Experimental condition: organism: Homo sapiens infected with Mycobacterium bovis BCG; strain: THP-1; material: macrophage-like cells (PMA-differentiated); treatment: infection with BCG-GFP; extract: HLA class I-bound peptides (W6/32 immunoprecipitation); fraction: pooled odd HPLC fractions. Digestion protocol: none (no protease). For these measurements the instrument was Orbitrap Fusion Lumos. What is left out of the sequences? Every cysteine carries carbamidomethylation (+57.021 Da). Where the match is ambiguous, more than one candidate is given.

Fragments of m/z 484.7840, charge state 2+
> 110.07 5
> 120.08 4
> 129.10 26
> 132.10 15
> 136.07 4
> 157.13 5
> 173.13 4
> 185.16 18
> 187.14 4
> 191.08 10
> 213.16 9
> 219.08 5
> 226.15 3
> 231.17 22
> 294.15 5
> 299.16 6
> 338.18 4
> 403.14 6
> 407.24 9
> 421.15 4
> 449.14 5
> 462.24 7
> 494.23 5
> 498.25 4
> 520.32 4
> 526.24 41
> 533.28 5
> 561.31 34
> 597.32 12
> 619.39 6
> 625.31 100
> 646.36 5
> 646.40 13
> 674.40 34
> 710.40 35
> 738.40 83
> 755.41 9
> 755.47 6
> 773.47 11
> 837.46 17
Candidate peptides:
  M[Oxidation]ALGHVIVL, probability 99%
PTMs: oxidation on M1 | Calculated mass: 967.5525 Da | Precursor error: +1.0 ppm | From protein: Integrator complex subunit 10 (INTS10, Q9NVR2) | Precursor neutral mass: 967.553 Da | Residues the ladder does not order: M1-A2, L3-H5
Identified fragments:
mz,ion
132.10,y1
231.17,y2
219.08,b2
526.24,b5
625.31,b6
738.40,b7
837.46,b8
213.16,y2-H2O
462.24,b5-CH4SO
561.31,b6-CH4SO
674.40,b7-CH4SO
773.47,b8-CH4SO
191.08,a2
498.25,a5
597.32,a6
710.40,a7
294.15,int(GHV)
407.24,int(LGHV)
110.07,imm(H)